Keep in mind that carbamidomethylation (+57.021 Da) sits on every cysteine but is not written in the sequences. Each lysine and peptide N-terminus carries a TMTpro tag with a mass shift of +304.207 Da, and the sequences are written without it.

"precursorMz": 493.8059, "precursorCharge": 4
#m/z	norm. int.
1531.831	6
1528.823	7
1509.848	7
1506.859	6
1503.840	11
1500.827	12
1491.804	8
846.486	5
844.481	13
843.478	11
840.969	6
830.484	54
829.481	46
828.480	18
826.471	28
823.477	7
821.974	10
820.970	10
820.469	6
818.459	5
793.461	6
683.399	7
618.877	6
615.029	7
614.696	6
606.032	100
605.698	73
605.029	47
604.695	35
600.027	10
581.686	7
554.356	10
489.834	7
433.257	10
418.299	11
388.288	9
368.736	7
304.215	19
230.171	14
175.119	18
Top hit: LQKEEEKR
P(correct): 99%
PTMs: only the fixed ones; Calculated monoisotopic mass: 1971.1935 Da; Share of listed intensity explained: 14%; Cleavages seen: 6 of 7; Protein: Golgi resident protein GCP60 (Acbd3, Q8BMP6); Species: Mus musculus
Identified fragments: 175.119 y_1; 304.215 y_2 2+; 368.736 y_3 2+; 433.257 y_4 2+; 418.299 b_1; 489.834 b_3 2+; 554.356 b_4 2+; 618.877 b_5 2+; 683.399 b_6 2+

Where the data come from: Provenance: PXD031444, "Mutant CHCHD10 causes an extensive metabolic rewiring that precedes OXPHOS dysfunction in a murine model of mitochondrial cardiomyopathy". Derived from Mus musculus. Conditions of this sample: material: heart. Cleavage enzyme: trypsin. The spectra come from Orbitrap Fusion Lumos, and fragmentation was by HCD.